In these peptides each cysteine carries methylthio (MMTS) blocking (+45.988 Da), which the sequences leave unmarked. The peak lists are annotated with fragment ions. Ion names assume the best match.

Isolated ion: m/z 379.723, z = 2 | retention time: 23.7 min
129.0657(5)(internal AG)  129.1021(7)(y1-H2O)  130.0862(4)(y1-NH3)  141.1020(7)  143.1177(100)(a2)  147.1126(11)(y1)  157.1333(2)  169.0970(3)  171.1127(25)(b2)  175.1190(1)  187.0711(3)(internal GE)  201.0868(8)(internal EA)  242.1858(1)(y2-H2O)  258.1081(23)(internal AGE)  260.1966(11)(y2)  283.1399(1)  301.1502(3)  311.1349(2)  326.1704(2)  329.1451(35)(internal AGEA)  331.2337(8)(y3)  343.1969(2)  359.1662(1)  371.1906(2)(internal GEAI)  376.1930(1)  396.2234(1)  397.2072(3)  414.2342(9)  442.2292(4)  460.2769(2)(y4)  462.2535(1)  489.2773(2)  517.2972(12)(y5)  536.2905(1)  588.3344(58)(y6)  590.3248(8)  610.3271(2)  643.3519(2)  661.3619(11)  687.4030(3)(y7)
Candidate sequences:
#1 AVAGEAIK - firm
PTMs: none
Elemental formula: C33H59N9O11
Share of listed intensity explained: 82%
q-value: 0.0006
Peptide ends: one end was not made by the enzyme

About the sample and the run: Sample organism: Marchantia polymorpha. The enzyme used for digestion was trypsin. Run on Orbitrap Exploris 480, fragmented with HCD.